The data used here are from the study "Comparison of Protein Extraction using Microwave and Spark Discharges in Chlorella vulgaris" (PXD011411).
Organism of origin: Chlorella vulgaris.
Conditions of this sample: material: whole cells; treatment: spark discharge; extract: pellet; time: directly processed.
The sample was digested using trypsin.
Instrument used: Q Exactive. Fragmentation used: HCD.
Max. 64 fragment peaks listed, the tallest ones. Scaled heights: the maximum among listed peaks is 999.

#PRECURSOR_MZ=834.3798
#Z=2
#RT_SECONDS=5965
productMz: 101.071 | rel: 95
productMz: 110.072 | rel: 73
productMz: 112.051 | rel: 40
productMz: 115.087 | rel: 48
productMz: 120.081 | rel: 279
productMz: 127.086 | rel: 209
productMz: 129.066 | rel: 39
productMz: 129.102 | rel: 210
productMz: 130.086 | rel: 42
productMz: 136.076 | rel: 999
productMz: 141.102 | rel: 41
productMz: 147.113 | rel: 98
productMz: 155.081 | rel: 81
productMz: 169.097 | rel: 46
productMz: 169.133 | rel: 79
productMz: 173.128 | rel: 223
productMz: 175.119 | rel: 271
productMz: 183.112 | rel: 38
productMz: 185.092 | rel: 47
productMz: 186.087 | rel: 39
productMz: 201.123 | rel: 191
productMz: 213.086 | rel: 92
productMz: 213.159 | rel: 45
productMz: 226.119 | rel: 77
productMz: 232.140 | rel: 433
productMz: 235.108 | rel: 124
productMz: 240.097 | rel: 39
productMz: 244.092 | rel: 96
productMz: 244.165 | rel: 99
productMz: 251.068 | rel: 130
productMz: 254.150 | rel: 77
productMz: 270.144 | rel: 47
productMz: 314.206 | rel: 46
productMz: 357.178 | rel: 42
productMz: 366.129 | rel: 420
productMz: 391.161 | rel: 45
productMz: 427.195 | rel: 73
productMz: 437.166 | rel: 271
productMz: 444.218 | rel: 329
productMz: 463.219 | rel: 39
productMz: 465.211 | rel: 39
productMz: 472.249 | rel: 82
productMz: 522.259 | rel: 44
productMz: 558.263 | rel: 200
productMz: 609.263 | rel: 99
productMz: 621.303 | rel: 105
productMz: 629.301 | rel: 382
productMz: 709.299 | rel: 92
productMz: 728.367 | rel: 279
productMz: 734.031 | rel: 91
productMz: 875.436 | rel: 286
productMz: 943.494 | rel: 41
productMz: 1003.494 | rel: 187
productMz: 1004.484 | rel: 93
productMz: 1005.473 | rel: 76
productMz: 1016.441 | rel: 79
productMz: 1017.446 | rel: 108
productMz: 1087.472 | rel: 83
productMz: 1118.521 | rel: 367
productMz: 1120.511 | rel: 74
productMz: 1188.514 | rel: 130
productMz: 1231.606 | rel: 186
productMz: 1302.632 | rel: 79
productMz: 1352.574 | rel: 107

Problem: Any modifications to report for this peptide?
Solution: No, none to report.

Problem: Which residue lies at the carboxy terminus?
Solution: Arginine (R).

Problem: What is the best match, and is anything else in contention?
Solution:
- SDYALDQFVANPDGR [fairly high, 90%]

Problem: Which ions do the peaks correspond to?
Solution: 101.071 immonium Q | 120.081 immonium F | 136.076 immonium Y | 175.119 y1 | 185.092 int(PD-CO) | 186.087 int(AN) | 213.086 int(PD) | 232.140 y2 | 235.108 int(YA) | 244.092 int(DQ) | 357.178 int(LDQ) | 366.129 b3 | 391.161 int(DQF) | 427.195 y4-NH3 | 437.166 b4 | 444.218 y4 | 463.219 int(DYAL) | 558.263 y5 | 629.301 y6 | 728.367 y7 | 875.436 y8 | 1003.494 y9 | 1118.521 y10 | 1231.606 y11 | 1302.632 y12

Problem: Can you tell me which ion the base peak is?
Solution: m/z: 136.076 | Ion: immonium Y | Description: the immonium ion of tyrosine

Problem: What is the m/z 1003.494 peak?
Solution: The peak at m/z 1003.494 comes from y9, that is, the last 9 residues (QFVANPDGR), charge 1+.